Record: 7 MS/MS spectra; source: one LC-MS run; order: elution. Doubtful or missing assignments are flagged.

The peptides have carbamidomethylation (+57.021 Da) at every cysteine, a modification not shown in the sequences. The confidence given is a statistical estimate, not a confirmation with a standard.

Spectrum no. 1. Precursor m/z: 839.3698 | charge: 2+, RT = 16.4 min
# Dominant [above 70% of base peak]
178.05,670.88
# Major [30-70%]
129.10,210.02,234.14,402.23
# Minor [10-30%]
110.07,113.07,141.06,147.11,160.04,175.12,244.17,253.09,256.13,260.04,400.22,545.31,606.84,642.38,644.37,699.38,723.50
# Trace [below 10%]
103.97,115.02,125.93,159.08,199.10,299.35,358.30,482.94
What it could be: no peptide assigned

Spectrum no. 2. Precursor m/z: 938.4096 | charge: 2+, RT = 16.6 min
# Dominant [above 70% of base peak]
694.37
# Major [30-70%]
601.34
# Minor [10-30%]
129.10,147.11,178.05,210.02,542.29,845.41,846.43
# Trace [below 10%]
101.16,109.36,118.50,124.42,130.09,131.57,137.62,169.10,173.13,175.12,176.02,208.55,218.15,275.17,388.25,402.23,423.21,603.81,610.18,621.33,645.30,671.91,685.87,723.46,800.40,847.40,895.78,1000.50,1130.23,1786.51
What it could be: unassigned

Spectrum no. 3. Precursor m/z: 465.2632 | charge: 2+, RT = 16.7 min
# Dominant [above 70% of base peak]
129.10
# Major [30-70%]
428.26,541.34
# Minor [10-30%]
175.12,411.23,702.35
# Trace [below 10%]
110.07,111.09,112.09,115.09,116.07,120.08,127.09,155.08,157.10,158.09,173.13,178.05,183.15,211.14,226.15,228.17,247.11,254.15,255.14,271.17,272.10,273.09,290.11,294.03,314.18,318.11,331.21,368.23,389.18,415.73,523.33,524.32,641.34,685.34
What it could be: no peptide assigned

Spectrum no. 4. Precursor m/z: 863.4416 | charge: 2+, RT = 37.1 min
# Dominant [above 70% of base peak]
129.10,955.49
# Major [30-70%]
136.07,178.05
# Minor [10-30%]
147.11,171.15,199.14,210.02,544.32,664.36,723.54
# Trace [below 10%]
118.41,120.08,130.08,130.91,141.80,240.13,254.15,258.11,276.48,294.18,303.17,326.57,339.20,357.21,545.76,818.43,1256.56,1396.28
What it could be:
- VVGTIADDPAGADQLAGR (low)
Peak identities: 955.49 = y10, 199.14 = b2, 544.32 = y5, 171.15 = a2, 339.20 = b4-H2O, 357.21 = b4

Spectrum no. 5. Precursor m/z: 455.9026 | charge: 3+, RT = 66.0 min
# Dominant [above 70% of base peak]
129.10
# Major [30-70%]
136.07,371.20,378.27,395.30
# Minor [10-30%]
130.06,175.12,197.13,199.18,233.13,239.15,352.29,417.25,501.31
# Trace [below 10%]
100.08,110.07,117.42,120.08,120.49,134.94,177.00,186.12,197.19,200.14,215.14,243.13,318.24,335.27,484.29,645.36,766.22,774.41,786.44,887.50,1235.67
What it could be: unidentified

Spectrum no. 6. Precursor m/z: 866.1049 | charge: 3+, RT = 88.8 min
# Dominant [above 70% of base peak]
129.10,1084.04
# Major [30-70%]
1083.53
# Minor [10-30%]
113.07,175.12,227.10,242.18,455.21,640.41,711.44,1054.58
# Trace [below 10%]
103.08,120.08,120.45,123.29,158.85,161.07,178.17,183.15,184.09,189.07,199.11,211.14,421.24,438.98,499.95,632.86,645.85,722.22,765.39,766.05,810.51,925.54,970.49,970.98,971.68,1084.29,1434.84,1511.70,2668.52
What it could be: unknown

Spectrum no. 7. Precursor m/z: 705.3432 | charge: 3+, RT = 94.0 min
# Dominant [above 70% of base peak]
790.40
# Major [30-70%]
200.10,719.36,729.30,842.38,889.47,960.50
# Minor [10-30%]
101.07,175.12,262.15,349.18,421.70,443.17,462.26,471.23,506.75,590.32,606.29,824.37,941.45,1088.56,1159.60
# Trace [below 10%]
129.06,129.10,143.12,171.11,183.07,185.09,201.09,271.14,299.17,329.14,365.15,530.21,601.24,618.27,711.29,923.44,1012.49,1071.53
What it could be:
- RHTPVDGFYARHAATDGSR (low)
Peak identities: 790.40 = b14 2+, 719.36 = b12 2+, 606.29 = y6, 262.15 = y2, 175.12 = y1

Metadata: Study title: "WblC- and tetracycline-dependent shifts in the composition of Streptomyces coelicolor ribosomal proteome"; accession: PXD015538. Sample: Streptomyces coelicolor A3(2). Experimental condition: strain: A3(2); material: 70S ribosome fraction; genotype: wild type; treatment: untreated. Digested with trypsin. Instrument and fragmentation method: Q Exactive, HCD.